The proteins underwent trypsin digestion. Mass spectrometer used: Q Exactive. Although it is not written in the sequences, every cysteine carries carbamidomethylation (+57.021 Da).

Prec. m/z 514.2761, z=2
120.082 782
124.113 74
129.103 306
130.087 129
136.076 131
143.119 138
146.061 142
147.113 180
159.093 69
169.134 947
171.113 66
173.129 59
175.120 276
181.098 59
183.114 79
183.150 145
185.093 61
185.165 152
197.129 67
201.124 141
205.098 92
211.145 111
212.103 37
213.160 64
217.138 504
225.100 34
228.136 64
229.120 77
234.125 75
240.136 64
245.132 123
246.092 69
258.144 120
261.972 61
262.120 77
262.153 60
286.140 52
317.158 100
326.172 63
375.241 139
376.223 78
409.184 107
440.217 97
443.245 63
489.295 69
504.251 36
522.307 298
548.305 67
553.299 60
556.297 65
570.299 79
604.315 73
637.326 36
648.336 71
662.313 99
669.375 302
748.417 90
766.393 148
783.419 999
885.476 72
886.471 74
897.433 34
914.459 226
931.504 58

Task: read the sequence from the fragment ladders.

Charge 2+ and m/z 514.2761 put the neutral mass of the precursor at 1026.538 Da.

y series from the C-terminal end, starting value H2O + H+ (19.018):
y1 175.120: +156.102 = R
y2 262.153: +87.033 = S
y3 375.241: +113.088 = L/I
y4 522.307: +147.066 = F
y5 669.375: +147.068 = F
y6 783.419: +114.044 = N
y7 914.459: +131.040 = M
Subtracting the last y ion from MH+: 113.09 = L/I

Reading from the N-terminal end, the b series starts at a proton (1.007):
b2 245.132: +244.125 = possibly F + P, or L/I + M (order not shown)
b 766.393: +521.261 = an unresolved gap
Last b ion to whole peptide (MH+, less water): 243.14 = possibly D + K, or R + S (order not shown)

Match: LMNFFLSR, calculated mass 1026.532 Da. Telling L from I takes more than these masses.

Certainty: high, 99%
Peak assignments: 175.120 is y1, 262.153 is y2, 375.241 is y3, 522.307 is y4, 669.375 is y5, 783.419 is y6, 914.459 is y7, 245.132 is b2, 766.393 is b6, 897.433 is y7-NH3, 217.138 is a2, 173.129 is int. LS-CO, 183.114 is int. LS-H2O, 201.124 is int. LS, 234.125 is int. NF-CO, 246.092 is int. MN, 262.120 is int. NF, 120.082 is imm(F)